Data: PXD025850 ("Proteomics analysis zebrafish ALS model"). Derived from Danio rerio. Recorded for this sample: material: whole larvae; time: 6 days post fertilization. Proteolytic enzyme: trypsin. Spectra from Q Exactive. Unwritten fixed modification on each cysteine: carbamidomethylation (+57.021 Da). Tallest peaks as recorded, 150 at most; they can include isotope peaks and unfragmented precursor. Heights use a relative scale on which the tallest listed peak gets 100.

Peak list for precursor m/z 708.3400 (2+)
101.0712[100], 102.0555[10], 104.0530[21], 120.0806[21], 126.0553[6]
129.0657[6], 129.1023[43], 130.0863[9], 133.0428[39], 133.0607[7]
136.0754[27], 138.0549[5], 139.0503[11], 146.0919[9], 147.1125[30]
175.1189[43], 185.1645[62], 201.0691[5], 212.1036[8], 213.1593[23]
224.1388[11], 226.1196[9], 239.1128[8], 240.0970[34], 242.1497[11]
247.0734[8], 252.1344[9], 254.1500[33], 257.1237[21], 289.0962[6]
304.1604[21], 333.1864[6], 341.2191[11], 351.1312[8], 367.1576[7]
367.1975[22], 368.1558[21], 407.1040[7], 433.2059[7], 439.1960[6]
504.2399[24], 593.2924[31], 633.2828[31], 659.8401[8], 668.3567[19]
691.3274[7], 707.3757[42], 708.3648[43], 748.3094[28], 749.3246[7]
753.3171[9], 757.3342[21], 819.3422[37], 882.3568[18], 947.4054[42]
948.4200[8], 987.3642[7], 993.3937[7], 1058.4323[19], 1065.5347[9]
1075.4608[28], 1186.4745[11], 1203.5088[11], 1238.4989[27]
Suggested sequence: VLQQQADEAEER
Posterior probability: 0.99
Elemental formula: C57H94N18O24 | Calculated monoisotopic mass: 1414.6688 Da | Intensity explained: 40% | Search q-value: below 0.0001 | From protein: Tropomyosin alpha-3 chain isoform X5 (tpm3, A0AC58HXM2)
Peak labels: 101.0712 is imm(Q), 185.1645 is a2, 175.1189 is y1, 947.4054 is y8, 819.3422 is y7, 633.2828 is y5, 1075.4608 is y9, 748.3094 is y6, 504.2399 is y4, 213.1593 is b2, 304.1604 is y2, 1058.4323 is y9-NH3, 1203.5088 is y10, 341.2191 is b3, 102.0555 is imm(E), 433.2059 is y3